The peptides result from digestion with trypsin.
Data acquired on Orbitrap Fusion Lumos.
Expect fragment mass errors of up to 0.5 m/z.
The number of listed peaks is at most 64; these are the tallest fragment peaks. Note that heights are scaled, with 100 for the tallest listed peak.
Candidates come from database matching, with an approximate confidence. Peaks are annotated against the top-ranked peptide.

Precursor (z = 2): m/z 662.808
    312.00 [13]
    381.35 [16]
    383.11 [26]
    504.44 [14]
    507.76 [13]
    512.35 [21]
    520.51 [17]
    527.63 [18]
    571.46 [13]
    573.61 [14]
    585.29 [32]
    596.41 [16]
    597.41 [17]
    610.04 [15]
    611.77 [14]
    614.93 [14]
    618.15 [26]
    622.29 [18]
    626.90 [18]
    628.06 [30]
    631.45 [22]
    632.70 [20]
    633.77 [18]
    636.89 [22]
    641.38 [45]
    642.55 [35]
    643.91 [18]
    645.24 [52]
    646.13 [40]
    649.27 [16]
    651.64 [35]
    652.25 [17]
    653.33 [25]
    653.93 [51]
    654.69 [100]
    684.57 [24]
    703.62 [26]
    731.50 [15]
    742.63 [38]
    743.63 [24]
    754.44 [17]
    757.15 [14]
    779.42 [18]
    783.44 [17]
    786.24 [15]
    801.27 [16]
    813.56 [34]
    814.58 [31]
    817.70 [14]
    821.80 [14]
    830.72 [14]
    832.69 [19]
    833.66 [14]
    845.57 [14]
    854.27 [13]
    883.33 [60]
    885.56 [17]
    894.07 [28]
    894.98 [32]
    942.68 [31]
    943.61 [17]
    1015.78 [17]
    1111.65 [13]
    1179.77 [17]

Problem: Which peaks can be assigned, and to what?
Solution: 381.35: y_3+, 383.11: b_4+, 512.35: b_5+, 641.38: y_5+, 653.93: prec-H2O++, 684.57: b_7+, 742.63: y_6+, 779.42: b_8-H2O+, 813.56: y_7+, 942.68: y_8+, 943.61: y_8+ isotope

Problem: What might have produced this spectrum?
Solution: (pyro)-QEAAEATLM(ox)AYK
Reliability: secure

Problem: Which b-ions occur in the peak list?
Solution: b4, b5 and b7.